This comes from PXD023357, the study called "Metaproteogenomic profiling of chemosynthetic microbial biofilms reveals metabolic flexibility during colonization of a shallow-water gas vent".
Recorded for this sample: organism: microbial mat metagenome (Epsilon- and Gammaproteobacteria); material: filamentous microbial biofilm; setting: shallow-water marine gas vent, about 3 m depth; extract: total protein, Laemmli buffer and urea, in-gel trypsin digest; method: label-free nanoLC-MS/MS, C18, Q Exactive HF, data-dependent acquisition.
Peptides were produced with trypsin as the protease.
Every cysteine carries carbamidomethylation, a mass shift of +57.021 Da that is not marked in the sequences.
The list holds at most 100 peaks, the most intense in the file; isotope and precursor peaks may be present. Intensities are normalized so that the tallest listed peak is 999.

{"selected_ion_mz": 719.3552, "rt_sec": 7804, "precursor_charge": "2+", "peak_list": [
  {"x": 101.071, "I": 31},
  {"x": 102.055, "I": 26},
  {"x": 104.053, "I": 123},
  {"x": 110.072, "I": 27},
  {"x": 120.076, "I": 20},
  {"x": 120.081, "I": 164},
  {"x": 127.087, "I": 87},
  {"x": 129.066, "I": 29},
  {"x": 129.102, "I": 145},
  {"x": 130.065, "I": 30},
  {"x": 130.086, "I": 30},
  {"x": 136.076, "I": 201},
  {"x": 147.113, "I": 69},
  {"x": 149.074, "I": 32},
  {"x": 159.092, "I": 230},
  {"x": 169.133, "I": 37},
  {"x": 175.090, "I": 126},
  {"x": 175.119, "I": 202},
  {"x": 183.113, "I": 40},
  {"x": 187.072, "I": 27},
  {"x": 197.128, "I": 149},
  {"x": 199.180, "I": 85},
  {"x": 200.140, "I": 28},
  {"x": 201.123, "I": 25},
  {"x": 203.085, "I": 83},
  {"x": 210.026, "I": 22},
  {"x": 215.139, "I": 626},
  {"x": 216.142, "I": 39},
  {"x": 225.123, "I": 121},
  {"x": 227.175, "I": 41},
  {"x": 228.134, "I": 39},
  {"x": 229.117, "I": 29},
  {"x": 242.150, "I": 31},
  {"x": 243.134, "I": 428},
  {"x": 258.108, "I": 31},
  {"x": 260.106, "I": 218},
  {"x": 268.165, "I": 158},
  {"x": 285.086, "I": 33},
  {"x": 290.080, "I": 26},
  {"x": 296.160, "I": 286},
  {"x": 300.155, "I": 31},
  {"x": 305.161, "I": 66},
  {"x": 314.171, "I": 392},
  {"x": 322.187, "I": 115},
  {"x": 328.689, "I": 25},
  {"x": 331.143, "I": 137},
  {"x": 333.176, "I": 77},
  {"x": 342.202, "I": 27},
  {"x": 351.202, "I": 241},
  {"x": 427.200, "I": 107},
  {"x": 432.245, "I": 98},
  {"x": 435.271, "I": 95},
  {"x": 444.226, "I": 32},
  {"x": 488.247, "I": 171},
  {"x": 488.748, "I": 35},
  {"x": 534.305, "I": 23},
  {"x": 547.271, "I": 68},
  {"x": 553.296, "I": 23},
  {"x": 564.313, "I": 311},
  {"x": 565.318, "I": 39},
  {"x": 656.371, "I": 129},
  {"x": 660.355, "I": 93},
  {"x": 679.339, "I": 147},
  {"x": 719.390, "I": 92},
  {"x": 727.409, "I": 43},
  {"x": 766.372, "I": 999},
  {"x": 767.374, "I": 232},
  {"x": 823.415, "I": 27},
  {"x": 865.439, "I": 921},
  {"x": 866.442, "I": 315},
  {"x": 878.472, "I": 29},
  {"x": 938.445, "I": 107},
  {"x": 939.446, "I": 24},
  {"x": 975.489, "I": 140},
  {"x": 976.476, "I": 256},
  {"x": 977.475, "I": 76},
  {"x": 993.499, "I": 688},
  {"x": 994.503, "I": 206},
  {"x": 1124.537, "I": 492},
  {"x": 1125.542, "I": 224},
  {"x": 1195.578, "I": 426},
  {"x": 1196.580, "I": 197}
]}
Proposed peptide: ELAMQVSDELFR
Estimated probability: 99%
Mods: none; Chemical formula: C62H100N16O21S; Calculated mass: 1436.6970 Da; Error: -0.8 ppm; Bond coverage: 10 of 11; Neutral mass: 1436.696 Da; Order not shown by the fragments: E1-L2
Peak assignments:
- 175.119: y1
- 322.187: y2
- 435.271: y3
- 564.313: y4
- 679.339: y5
- 766.372: y6
- 865.439: y7
- 993.499: y8
- 1124.537: y9
- 1195.578: y10
- 243.134: b2
- 314.171: b3
- 305.161: y2-17
- 975.489: y8-18
- 976.476: y8-17
- 488.247: y8-18^2+
- 225.123: b2-18
- 296.160: b3-18
- 427.200: b4-18
- 102.055: a1
- 215.139: a2
- 175.090: internal AM-28
- 200.140: internal QV-28
- 203.085: internal AM
- 228.134: internal QV
- 260.106: internal MQ
- 331.143: internal AMQ
- 444.226: internal LAMQ
- 101.071: immonium Q
- 104.053: immonium M
- 120.081: immonium F
- 216.142: a2 iso1
- 488.748: y8-18^2+ iso1
- 565.318: y4 iso1
- 767.374: y6 iso1
- 866.442: y7 iso1
- 977.475: y8-17 iso1
- 994.503: y8 iso1
- 1125.542: y9 iso1
- 1196.580: y10 iso1